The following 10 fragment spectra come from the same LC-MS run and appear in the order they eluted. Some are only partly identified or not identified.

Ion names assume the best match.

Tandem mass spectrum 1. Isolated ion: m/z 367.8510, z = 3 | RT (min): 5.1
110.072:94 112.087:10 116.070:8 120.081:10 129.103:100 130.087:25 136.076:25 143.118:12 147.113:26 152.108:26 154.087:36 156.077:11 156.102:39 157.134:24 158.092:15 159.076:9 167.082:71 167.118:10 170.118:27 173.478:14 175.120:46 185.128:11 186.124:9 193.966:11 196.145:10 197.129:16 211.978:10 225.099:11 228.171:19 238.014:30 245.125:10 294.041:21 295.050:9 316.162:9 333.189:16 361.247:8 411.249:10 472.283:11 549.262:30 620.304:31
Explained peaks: 147.113 y(1); 361.247 y(2); 129.103 y(1)-18; 130.087 y(1)-17; 472.283 y(3)-17; 110.072 Imm-H
Possible identities:
1. EMTNHQK[+86.0368]K: 35%
Precursor neutral mass: 1100.531 Da

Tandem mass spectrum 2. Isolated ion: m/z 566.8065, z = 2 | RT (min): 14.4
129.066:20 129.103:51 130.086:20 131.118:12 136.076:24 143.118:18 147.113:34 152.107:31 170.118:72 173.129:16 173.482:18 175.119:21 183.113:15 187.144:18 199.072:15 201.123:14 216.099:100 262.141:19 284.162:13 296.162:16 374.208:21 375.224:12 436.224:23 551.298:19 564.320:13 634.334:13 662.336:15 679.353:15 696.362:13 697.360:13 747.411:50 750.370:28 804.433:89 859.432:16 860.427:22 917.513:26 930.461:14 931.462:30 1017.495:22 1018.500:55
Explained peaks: 147.113 y(1); 436.224 y(4); 747.411 y(6); 374.208 y(6)^2; 804.433 y(7); 917.513 y(8); 216.099 b(2); 129.103 y(1)-18; 130.086 y(1)-17; 199.072 b(2)-17
Possible identities:
1. TNLGPK[+86.0368]GTMK: 85%
Chemical formula: C48H85N13O16S; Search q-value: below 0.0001; Precursor neutral mass: 1131.598 Da; Order not fixed by the main ion series: T1-N2, P5-K6, G7-M9

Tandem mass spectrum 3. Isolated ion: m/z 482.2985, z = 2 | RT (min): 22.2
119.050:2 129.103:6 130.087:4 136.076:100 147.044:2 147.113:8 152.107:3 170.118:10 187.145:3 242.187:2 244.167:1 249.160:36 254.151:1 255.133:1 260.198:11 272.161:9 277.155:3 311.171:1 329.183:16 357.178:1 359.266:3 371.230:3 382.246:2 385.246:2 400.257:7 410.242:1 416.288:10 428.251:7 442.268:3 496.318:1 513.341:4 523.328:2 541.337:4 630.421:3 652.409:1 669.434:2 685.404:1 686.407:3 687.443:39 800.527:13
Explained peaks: 147.113 y(1); 260.198 y(2); 359.266 y(3); 416.288 y(4); 630.421 y(5); 687.443 y(6); 800.527 y(7); 277.155 b(2); 129.103 y(1)-18; 130.087 y(1)-17; 242.187 y(2)-18; 249.160 a(2); 244.167 internal-GK[+86.0368]-28; 272.161 internal-GK[+86.0368]; 329.183 internal-GK[+86.0368]G; 371.230 internal-K[+86.0368]GV; 385.246 internal-LGK[+86.0368]; 428.251 internal-GK[+86.0368]GV; 442.268 internal-LGK[+86.0368]G; 136.076 Imm-Y
Possible identities:
1. YLGK[+86.0368]GVLK: 90%
Chemical formula: C46H78N10O12; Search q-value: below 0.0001; Precursor neutral mass: 962.582 Da; Order not fixed by the main ion series: none

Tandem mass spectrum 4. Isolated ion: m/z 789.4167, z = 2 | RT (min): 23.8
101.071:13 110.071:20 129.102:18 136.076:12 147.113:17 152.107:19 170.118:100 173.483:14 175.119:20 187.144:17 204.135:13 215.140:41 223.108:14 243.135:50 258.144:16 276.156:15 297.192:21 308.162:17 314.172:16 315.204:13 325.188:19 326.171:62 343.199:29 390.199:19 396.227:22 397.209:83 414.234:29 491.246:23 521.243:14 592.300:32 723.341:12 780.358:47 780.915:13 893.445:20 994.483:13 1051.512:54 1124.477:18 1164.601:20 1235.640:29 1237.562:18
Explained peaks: 147.113 y(1); 276.156 y(2); 390.199 y(3); 491.246 y(4); 592.300 y(5); 723.341 y(6); 780.358 y(7); 893.445 y(8); 994.483 y(9); 1051.512 y(10); 1164.601 y(11); 1235.640 y(12); 343.199 b(2); 414.234 b(3); 129.102 y(1)-18; 258.144 y(2)-18; 325.188 b(2)-18; 326.171 b(2)-17; 396.227 b(3)-18; 397.209 b(3)-17; 101.071 a(1); 315.204 a(2); 780.915 parent-17^2; 187.144 internal-TL-28; 215.140 internal-TL
Possible identities:
1. QK[+86.0368]ALGTLGMTTNEK: 90%
Chemical formula: C66H116N18O24S; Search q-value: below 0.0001; Precursor neutral mass: 1576.819 Da; Order not fixed by the main ion series: Q1-K2

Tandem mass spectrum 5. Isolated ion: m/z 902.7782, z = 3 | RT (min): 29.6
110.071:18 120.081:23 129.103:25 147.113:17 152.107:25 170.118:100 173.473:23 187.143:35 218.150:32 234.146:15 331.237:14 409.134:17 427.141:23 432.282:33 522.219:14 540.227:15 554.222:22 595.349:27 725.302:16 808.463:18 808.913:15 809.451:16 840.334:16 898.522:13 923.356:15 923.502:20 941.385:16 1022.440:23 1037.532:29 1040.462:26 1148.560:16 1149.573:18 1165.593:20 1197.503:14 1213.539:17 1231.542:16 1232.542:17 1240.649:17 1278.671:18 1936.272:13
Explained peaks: 147.113 y(1); 218.150 y(2); 331.237 y(3); 432.282 y(4); 595.349 y(5); 808.463 y(7); 1037.532 y(9); 1165.593 y(10); 1278.671 y(11); 427.141 b(3); 540.227 b(4); 725.302 b(6); 840.334 b(7); 941.385 b(8); 1040.462 b(9); 129.103 y(1)-18; 1148.560 y(10)-17; 409.134 b(3)-18; 522.219 b(4)-18; 1022.440 b(9)-18; 1197.503 b(11)-17; 110.071 Imm-H; 1149.573 y(10)-17 iso1
Possible identities:
1. EC[+57.0215]HLNADTVSSK[+86.0368]LQNN[+0.9840]NVYTIAK: 70%
2. EC[+57.0215]HLNADTVSSK[+86.0368]LQNNN[+0.9840]VYTIAK: 10%
3. EC[+57.0215]HLNADTVSSK[+86.0368]LQN[+0.9840]NNVYTIAK: 10%
Precursor neutral mass: 2705.313 Da

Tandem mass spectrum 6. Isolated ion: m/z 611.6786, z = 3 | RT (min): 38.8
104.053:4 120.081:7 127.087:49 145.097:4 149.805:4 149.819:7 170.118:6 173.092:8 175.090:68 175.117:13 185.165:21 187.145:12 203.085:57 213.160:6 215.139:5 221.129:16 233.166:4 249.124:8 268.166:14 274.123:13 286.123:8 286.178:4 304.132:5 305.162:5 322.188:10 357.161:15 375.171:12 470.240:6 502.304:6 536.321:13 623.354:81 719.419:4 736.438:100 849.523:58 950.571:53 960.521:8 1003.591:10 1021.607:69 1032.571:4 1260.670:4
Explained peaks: no assignments
Possible identities: no reliable match
Precursor neutral mass: 1832.014 Da

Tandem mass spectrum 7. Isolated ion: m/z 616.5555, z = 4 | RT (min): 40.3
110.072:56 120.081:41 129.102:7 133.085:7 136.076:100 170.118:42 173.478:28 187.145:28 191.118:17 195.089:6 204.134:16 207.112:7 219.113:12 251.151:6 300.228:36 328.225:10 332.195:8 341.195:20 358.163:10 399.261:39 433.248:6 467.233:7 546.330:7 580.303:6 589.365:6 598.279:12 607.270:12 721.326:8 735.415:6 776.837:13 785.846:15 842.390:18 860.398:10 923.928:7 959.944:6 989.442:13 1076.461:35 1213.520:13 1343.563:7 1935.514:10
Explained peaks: 204.134 y(2); 341.195 y(3); 860.398 y(7); 989.442 y(8); 1076.461 y(9); 1213.520 y(10); 607.270 y(10)^2; 721.326 y(12)^2; 785.846 y(13)^2; 842.390 y(14)^2; 923.928 y(15)^2; 328.225 b(2); 399.261 b(3); 546.330 b(4); 129.102 y(1)-18; 776.837 y(13)-18^2; 187.145 a(1); 300.228 a(2); 191.118 internal-AF-28; 195.089 internal-HG; 219.113 internal-AF; 251.151 internal-LH; 358.163 internal-LED; 110.072 Imm-H; 120.081 Imm-F; 136.076 Imm-Y
Possible identities:
1. K[+86.0368]LAFAYLEDLHSEFDEQHGK: 90%
Chemical formula: C112H163N27O36; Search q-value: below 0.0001; Precursor neutral mass: 2462.193 Da; Order not fixed by the main ion series: K1-L2, D9-L10, F14-Q17, G19-K20

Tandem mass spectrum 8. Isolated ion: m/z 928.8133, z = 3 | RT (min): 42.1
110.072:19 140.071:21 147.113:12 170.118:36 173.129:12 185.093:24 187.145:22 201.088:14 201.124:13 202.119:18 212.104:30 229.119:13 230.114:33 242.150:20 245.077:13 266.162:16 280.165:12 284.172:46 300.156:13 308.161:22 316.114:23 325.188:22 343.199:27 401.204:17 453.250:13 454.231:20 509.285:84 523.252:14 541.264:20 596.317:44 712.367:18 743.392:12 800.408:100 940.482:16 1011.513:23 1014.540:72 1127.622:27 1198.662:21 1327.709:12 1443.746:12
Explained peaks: 147.113 y(1); 284.172 y(2); 509.285 y(4); 596.317 y(5); 743.392 y(6); 800.408 y(7); 1014.540 y(8); 1127.622 y(9); 1198.662 y(10); 1327.709 y(11); 230.114 b(2); 343.199 b(3); 266.162 y(2)-18; 212.104 b(2)-18; 325.188 b(3)-18; 453.250 b(4)-18; 454.231 b(4)-17; 541.264 b(5)-17; 712.367 b(7)-18; 940.482 b(9)-18; 1011.513 b(10)-18; 202.119 a(2); 173.129 internal-TV-28; 185.093 internal-SP; 201.088 internal-EA; 201.124 internal-TV; 229.119 internal-VE; 242.150 internal-LQ; 245.077 internal-DE; 300.156 internal-VEA; 316.114 internal-EAD; 401.204 internal-ATVE; 110.072 Imm-H
Possible identities:
1. QTLQSATVEAIEADEAIK[+86.0368]GFSPQHK: 90%
Chemical formula: C121H194N32O43; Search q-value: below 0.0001; Precursor neutral mass: 2783.418 Da; Order not fixed by the main ion series: Q1-T2, Q4-D14, P22-Q23

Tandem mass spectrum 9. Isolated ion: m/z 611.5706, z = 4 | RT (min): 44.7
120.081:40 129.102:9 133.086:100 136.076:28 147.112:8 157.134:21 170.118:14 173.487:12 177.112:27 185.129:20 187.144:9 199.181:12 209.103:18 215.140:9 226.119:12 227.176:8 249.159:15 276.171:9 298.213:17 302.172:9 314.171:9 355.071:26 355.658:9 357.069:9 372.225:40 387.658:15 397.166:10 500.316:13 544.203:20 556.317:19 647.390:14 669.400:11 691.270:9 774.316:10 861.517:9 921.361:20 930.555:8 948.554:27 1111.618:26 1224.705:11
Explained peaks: 147.112 y(1); 372.225 y(3); 500.316 y(4); 647.390 y(5); 861.517 y(6); 948.554 y(7); 1111.618 y(8); 556.317 y(8)^2; 1224.705 y(9); 669.400 y(10)^2; 209.103 b(2); 397.166 b(4); 544.203 b(5); 691.270 b(6); 921.361 b(8); 129.102 y(1)-18; 774.316 b(7)-18; 387.658 b(7)-18^2; 157.134 internal-LA-28; 185.129 internal-LA; 199.181 internal-IL-28; 226.119 internal-PQ; 227.176 internal-IL; 276.171 internal-FK; 298.213 internal-LAI; 302.172 internal-SK[+86.0368]; 314.171 internal-ELA; 120.081 Imm-F; 136.076 Imm-Y
Possible identities:
1. AHMGM[+15.9949]FTELAILYSK[+86.0368]FKPQK via the M+1 peak: 75%
2. AHM[+15.9949]GMFTELAILYSK[+86.0368]FKPQK via the M+1 peak: 15%
Precursor neutral mass: 2442.253 Da (M+1 peak)

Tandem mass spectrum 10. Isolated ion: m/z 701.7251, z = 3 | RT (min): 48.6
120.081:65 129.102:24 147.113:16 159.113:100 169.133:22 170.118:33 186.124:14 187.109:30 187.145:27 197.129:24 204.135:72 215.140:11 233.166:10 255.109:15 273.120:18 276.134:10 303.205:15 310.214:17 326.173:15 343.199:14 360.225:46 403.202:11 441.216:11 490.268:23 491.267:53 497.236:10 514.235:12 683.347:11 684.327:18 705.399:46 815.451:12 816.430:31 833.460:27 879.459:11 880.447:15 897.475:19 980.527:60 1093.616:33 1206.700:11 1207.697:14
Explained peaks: 147.113 y(1); 204.135 y(2); 303.205 y(3); 360.225 y(4); 491.267 y(5); 705.399 y(6); 833.460 y(7); 980.527 y(8); 1093.616 y(9); 1206.700 y(10); 187.109 b(2); 897.475 b(9); 129.102 y(1)-18; 186.124 y(2)-18; 343.199 y(4)-17; 816.430 y(7)-17; 441.216 b(5)-18; 683.347 b(7)-18; 684.327 b(7)-17; 879.459 b(9)-18; 880.447 b(9)-17; 159.113 a(2); 169.133 internal-PV-28; 187.145 internal-TI-28; 197.129 internal-PV; 215.140 internal-TI; 255.109 internal-GNT-18; 273.120 internal-GNT; 276.134 internal-FQ; 310.214 internal-PVI; 326.173 internal-EPV; 403.202 internal-K[+86.0368]MG; 490.268 internal-FQK[+86.0368]; 120.081 Imm-F; 1207.697 y(10) iso1
Possible identities:
1. SVGNTIEPVILFQK[+86.0368]MGVGK: 90%
Chemical formula: C95H159N23O28S; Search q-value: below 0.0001; Precursor neutral mass: 2102.153 Da; Order not fixed by the main ion series: S1-V2, G3-V9

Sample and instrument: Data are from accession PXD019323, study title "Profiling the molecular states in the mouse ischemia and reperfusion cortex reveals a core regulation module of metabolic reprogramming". The biological source of the sample is Mus musculus. Protease: trypsin. Spectra were acquired by HCD fragmentation; the instrument was Q Exactive Plus.